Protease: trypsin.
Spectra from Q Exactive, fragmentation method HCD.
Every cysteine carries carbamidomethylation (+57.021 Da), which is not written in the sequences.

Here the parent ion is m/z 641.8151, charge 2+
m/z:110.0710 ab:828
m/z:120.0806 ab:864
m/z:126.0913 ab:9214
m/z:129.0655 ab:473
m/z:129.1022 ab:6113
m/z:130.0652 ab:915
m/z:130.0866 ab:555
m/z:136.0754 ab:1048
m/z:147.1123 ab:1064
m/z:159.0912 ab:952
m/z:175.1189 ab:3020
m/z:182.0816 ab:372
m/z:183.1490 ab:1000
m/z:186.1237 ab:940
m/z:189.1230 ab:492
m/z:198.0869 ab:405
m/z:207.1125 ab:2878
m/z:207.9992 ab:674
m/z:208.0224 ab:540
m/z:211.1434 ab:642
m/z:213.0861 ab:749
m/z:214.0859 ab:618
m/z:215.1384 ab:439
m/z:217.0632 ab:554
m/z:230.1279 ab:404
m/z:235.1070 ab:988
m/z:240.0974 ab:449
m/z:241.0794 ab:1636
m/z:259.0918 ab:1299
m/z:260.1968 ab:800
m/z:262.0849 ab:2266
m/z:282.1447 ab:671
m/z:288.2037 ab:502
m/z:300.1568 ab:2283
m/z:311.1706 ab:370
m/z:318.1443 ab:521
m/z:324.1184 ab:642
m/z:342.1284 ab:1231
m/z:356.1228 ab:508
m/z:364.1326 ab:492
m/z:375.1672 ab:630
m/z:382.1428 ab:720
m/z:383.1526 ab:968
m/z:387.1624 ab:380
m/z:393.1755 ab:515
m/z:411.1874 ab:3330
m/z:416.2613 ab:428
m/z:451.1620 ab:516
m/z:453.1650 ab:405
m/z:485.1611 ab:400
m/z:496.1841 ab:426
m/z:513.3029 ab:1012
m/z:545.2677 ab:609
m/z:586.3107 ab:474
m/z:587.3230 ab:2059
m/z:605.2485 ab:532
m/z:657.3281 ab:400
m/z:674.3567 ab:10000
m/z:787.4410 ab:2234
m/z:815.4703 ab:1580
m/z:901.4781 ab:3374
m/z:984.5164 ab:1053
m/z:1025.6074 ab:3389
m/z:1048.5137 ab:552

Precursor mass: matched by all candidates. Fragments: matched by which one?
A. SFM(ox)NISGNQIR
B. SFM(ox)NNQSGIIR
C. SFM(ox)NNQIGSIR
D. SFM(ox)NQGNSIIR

Option A. The counts of b and y ions that match are 11 for A, 8 for B, 8 for C and 8 for D.

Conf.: almost certain
Annotation: 120.0806 imm(F), 175.1189 y(1), 207.1125 a(2), 235.1070 b(2), 288.2037 y(2), 318.1443 b(3)-CH4SO, 364.1326 b(3)-H2O, 375.1672 int. M(ox)NI, 382.1428 b(3), 387.1624 int. SGNQ, 416.2613 y(3), 496.1841 b(4), 545.2677 b(5)-CH4SO, 587.3230 y(5), 657.3281 y(6)-NH3, 674.3567 y(6), 787.4410 y(7), 901.4781 y(8), 984.5164 y(9)-CH4SO, 1048.5137 y(9)